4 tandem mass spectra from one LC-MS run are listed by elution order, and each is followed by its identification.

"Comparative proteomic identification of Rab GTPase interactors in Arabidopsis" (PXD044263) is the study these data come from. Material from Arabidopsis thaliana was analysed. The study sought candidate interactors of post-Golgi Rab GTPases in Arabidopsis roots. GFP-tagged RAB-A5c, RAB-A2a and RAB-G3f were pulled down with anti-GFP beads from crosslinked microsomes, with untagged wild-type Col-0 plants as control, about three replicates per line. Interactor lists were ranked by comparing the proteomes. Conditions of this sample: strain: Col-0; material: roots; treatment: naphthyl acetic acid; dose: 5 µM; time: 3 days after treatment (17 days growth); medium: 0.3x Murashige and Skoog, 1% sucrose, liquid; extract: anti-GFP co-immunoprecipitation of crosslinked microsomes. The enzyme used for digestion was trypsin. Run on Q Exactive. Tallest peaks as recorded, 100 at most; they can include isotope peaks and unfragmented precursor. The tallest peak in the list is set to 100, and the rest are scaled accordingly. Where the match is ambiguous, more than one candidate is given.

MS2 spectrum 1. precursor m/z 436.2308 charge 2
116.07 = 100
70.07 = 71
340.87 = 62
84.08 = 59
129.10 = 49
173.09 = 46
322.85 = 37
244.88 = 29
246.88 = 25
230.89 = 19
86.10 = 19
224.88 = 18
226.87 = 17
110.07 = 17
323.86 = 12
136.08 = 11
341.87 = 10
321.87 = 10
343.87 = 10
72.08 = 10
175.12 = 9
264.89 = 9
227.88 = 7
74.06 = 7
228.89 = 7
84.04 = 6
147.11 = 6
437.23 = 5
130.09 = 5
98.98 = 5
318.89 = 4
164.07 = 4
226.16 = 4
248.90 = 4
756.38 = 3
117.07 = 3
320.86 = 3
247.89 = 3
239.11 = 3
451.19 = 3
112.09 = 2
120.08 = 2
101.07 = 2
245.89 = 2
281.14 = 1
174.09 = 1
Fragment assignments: 116.07 (y1 +P); 173.09 (y2 +G); 226.16 (b2 +KP); 756.38 (b8); 70.07 (imm P); 74.06 (imm T); 84.08 (imm K-NH3); 117.07 (y1 isotope); 174.09 (y2 isotope)
Candidate: KPPTTSSGP (confidence 0.90)
Formula: C37H62N10O14

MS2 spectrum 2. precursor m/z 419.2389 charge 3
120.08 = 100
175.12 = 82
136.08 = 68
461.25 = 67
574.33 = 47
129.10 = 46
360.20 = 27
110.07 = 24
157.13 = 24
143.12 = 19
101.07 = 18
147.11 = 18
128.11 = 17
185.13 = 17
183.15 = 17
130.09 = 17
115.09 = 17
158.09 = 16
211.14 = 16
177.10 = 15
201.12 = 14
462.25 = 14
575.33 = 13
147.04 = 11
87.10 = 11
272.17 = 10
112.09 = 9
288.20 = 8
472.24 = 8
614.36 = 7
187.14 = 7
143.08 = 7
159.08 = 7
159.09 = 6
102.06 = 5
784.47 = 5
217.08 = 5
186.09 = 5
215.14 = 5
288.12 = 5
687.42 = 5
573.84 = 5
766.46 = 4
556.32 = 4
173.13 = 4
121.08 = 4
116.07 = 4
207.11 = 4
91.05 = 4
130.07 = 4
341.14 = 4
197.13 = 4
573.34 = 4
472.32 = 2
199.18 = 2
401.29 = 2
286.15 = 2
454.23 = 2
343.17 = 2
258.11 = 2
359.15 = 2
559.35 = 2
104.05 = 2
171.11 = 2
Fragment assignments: 175.12 (y1 +R); 360.20 (y3 +GQ); 461.25 (y4 +T); 574.33 (y5 +L); 687.42 (y6 +L); 784.47 (y7 +P); 185.13 (b2 +LA); 472.24 (b5 +ADT); 158.09 (y1-NH3); 286.15 (y2-NH3); 343.17 (y3-NH3); 556.32 (y5-H2O); 454.23 (b5-H2O); 157.13 (a2); 258.11 (internal-AAD); 288.12 (internal-ADT); 101.07 (imm Q); 112.09 (imm R-NH3); 462.25 (y4 isotope); 575.33 (y5 isotope)
Candidate: LAADTPLLTGQR (confidence 0.99)
Formula: C54H94N16O18

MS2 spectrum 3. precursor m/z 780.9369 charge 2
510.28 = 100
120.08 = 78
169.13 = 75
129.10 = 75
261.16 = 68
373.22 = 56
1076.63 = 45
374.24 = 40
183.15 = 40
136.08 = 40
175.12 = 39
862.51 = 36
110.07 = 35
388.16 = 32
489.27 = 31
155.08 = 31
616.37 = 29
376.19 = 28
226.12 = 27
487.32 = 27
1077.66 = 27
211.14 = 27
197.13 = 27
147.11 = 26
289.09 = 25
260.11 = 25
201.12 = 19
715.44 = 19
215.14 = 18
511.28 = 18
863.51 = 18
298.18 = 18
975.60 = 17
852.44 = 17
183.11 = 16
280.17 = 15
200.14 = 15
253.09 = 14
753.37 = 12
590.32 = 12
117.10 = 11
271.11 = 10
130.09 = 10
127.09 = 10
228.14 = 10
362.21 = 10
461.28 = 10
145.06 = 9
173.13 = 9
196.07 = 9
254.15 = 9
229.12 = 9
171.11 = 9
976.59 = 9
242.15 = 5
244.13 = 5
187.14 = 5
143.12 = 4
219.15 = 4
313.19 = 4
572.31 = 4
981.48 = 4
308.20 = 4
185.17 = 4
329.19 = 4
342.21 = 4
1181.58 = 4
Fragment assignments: 147.11 (y1 +K); 261.16 (y2 +N); 374.24 (y3 +L); 487.32 (y4 +I); 616.37 (y5 +E); 715.44 (y6 +V); 862.51 (y7 +F); 975.60 (y8 +L); 1076.63 (y9 +T); 145.06 (b2 +GS); 129.10 (y1-H2O); 130.09 (y1-NH3); 244.13 (y2-NH3); 271.11 (b4-H2O); 254.15 (internal-GPV); 280.17 (internal-PVT-H2O); 298.18 (internal-PVT); 362.21 (internal-TLF); 376.19 (internal-FVE); 461.28 (internal-VTLF); 489.27 (internal-LFVE); 120.08 (imm F); 863.51 (y7 isotope); 976.59 (y8 isotope)
Candidate: GSSGPVTLFVEILNK (confidence 0.99)
Formula: C71H117N17O22

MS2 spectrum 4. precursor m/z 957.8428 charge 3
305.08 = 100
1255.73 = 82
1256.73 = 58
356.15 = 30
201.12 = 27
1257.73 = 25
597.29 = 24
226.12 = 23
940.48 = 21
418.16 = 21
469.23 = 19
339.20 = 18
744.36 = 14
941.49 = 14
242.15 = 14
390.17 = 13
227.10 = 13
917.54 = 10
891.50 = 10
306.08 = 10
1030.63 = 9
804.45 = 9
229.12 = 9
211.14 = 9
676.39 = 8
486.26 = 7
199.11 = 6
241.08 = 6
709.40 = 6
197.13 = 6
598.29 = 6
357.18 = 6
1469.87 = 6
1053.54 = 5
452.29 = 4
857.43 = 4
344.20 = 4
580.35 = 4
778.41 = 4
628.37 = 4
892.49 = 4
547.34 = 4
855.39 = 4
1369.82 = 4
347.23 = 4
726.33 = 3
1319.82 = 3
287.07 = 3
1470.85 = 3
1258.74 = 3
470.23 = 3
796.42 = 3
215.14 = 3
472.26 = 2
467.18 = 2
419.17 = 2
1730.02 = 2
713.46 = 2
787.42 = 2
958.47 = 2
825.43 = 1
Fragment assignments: 347.23 (y3 +SIK); 547.34 (y5 +SI); 676.39 (y6 +E); 804.45 (y7 +Q); 917.54 (y8 +L); 1030.63 (y9 +L); 1255.73 (y11 +PQ); 628.37 (y11++); 1469.87 (y13 +TI); 1730.02 (y15 +FL); 305.08 (b2 +(+42.01)-M(+15.99)D); 418.16 (b3 +L); 787.42 (y7-NH3); 241.08 (b2-CH4SO); 287.07 (b2-H2O); 390.17 (a3); 197.13 (internal-LT-H2O); 199.11 (internal-PE-CO); 201.12 (internal-SI); 211.14 (internal-IP); 215.14 (internal-LT); 226.12 (internal-QP); 227.10 (internal-PE); 229.12 (internal-DL); 242.15 (internal-LQ); 339.20 (internal-LQP); 356.15 (internal-PEE); 452.29 (internal-IPQL); 469.23 (internal-PEEL); 580.35 (internal-PQLLQ); 597.29 (internal-PEELQ); 744.36 (internal-PEELQF); 306.08 (b2 isotope); 419.17 (b3 isotope); 470.23 (internal-PEEL isotope); 598.29 (internal-PEELQ isotope); 1256.73 (y11 isotope); 1257.73 (y11 2nd isotope); 1258.74 (y11 3rd isotope)
Candidate: (+42.01)-M(+15.99)DLQPEELQFLTIPQLLQESISIK (confidence 0.90)
Formula: C129H211N29O42S